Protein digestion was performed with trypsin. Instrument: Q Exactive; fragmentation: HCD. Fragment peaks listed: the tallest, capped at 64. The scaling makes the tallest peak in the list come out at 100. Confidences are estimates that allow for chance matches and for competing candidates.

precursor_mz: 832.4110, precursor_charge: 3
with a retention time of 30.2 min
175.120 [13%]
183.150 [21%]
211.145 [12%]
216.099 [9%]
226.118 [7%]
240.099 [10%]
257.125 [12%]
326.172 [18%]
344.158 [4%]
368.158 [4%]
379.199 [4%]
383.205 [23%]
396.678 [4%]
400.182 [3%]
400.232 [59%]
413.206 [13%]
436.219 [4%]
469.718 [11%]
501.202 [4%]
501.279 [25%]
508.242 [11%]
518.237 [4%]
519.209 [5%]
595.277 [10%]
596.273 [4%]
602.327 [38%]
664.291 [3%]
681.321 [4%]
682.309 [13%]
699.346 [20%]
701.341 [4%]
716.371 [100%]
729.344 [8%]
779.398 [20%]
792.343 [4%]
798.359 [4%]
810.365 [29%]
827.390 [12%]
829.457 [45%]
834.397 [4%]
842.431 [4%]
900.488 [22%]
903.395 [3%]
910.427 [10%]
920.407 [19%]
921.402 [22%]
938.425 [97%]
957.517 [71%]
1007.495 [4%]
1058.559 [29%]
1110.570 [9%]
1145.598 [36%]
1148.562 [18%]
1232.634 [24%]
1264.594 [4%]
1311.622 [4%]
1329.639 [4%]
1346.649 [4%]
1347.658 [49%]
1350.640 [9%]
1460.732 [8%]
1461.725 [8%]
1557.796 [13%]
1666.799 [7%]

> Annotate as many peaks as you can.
{"175.120": "y1", "183.150": "int(PL-CO)", "211.145": "int(PL)", "216.099": "int(SQ)", "226.118": "int(QP)", "257.125": "int(QQ)", "326.172": "int(PLN[Deamidated])", "344.158": "int(SQQ)", "379.199": "b3", "383.205": "y3-NH3", "396.678": "b7-H2O^2", "400.232": "y3", "413.206": "int(PLN[Deamidated]S)", "469.718": "b8^2", "501.279": "y4", "508.242": "b4", "518.237": "b9^2", "595.277": "b5", "602.327": "y5", "664.291": "b6-H2O", "682.309": "b6", "699.346": "y6-NH3", "716.371": "y6", "779.398": "y15^2", "798.359": "b15^2", "810.365": "b7", "829.457": "y7", "900.488": "y8", "910.427": "a8", "920.407": "b8-H2O", "921.402": "b8-NH3", "938.425": "b8", "957.517": "y9", "1058.559": "y10", "1145.598": "y11", "1148.562": "b10", "1232.634": "y12", "1329.639": "y13-H2O", "1347.658": "y13", "1350.640": "b12", "1460.732": "y14", "1461.725": "y14 isotope", "1557.796": "y15"}

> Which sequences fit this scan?
KYSESSQQPLN[Deamidated]SSTGAINTTPQR
Estimated confidence: 99%

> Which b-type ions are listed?
b3, b4, b5, b6, b7, b8, b9, b10, b12 and b15.

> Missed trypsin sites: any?
Count: 1. Location: after K1.